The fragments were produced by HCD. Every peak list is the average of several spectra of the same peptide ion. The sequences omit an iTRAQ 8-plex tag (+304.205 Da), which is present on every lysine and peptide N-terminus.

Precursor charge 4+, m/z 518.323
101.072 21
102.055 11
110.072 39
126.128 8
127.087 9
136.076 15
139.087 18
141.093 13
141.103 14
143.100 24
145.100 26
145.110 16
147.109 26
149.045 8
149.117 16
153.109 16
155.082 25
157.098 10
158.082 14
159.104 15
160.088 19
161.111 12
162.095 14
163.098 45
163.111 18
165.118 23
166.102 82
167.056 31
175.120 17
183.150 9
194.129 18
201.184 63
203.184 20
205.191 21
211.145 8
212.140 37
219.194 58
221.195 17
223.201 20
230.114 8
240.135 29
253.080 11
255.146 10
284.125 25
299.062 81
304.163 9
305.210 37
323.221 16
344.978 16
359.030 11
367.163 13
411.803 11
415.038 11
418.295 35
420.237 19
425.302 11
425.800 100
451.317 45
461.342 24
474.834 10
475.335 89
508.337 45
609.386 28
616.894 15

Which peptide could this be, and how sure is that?
LKVPGETQTGK 99%

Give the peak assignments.
101.072 = imm. Q | 102.055 = imm. E | 284.125 = int(PGE) | 305.210 = tag ion | 418.295 = b1+ | 425.800 = b2++ | 451.317 = y1+ | 475.335 = b3++ | 508.337 = y2+ | 609.386 = y3+ | 616.894 = b6++

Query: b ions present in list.
b1, b2, b3 and b6.

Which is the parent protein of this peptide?
Chaperone protein DnaJ (dnaJ, P08622), residues 291 to 301.

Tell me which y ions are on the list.
y1, y2 and y3.